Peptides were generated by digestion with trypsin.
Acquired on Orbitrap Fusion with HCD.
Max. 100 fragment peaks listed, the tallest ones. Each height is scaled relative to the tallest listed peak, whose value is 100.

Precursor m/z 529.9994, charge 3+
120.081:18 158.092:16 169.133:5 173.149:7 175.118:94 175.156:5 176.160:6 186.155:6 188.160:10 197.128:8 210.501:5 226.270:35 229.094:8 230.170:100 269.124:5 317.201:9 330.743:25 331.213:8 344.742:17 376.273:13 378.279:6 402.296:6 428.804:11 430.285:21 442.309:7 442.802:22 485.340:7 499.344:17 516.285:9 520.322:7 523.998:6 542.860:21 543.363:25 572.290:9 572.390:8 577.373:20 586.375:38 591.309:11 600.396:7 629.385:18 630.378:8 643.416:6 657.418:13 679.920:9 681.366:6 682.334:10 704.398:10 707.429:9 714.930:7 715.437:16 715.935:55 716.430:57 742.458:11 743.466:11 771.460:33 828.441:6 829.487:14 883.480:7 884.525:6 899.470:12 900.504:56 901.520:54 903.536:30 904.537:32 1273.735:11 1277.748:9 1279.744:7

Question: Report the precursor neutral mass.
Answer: Applying (m/z − 1.00728) × 3 yields 1586.976 Da.

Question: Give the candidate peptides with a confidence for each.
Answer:
#1 [TMT6plex]-TK[TMT6plex]PVLSSLER: 99%

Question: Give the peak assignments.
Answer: 158.092 is y1-NH3, 175.118 is y1, 230.170 is intact tag, 331.213 is b1, 344.742 is b2++, 442.802 is b4++, 499.344 is b5++, 523.998 is precursor-H2O+++, 542.860 is b6++, 543.363 is b6++ iso1, 577.373 is b7-H2O++, 586.375 is b7++, 591.309 is y5, 629.385 is y9++, 704.398 is y6, 707.429 is b9++, 883.480 is y8-NH3, 900.504 is y8

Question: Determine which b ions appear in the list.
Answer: b1, b2, b4, b5, b6, b7 and b9.